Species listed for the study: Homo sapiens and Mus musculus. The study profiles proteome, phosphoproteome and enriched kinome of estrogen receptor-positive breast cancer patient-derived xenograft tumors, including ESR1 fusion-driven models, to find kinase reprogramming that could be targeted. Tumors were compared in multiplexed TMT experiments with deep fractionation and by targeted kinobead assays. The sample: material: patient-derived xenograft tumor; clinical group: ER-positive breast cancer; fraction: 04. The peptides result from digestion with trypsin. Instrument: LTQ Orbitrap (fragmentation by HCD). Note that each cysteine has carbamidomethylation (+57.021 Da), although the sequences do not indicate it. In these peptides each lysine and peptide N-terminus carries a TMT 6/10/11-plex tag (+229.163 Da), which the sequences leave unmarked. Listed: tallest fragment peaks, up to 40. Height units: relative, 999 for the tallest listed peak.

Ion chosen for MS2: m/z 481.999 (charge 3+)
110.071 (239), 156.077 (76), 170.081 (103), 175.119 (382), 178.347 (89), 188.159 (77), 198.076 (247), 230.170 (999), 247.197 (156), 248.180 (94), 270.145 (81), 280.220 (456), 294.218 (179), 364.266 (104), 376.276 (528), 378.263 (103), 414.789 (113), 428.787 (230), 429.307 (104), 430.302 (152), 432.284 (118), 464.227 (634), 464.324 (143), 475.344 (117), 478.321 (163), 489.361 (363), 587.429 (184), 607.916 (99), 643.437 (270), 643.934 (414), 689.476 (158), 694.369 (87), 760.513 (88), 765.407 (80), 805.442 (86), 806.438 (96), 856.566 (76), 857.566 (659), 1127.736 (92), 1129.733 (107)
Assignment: KPATVLK
Estimated confidence: 0.99
PTMs: only the fixed ones | Elemental formula: C59[13C]12H125N12[15N]3O15 | Cleavages seen: 6 of 6 | Observed mass: 1442.975 Da | Residues the ladder does not order: none
Explained peaks:
  230.170 whole tag
  270.145 internal-PAT
  294.218 b1(2+)
  376.276 y1
  378.263 b3(2+)
  428.787 b4(2+)
  478.321 b5(2+)
  489.361 y2
  587.429 b1
  689.476 y4
  760.513 y5
  856.566 b4
  857.566 y6